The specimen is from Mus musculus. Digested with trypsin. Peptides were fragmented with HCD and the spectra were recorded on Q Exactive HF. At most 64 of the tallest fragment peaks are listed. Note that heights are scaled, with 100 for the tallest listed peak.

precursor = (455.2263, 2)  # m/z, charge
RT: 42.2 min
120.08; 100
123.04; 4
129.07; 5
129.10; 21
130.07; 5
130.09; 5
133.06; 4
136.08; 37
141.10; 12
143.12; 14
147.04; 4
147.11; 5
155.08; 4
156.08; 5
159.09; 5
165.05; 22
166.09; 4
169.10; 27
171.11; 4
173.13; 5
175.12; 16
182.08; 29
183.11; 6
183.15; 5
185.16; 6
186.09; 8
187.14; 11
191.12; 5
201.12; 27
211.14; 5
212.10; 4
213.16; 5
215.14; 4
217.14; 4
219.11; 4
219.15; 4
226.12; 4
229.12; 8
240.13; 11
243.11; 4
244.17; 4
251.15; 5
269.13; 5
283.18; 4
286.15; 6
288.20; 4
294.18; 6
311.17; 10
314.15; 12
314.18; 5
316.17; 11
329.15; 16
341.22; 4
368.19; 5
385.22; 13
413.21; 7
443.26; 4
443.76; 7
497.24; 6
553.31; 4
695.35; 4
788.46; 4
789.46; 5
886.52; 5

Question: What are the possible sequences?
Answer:
* AGGAGVPAFY, probability 99%

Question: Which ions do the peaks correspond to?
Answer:
- 182.08: y1+
- 329.15: y2+
- 497.24: y4+
- 129.07: b2+
- 186.09: b3+
- 314.15: b5+
- 413.21: b6+
- 286.15: a5+
- 385.22: a6+
- 243.11: GGAG internal
- 316.17: PAF internal
- 120.08: imm. F
- 136.08: imm. Y

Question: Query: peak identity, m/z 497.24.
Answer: m/z 497.24 is identified as y4+, representing the last 4 residues (PAFY), charge 1+.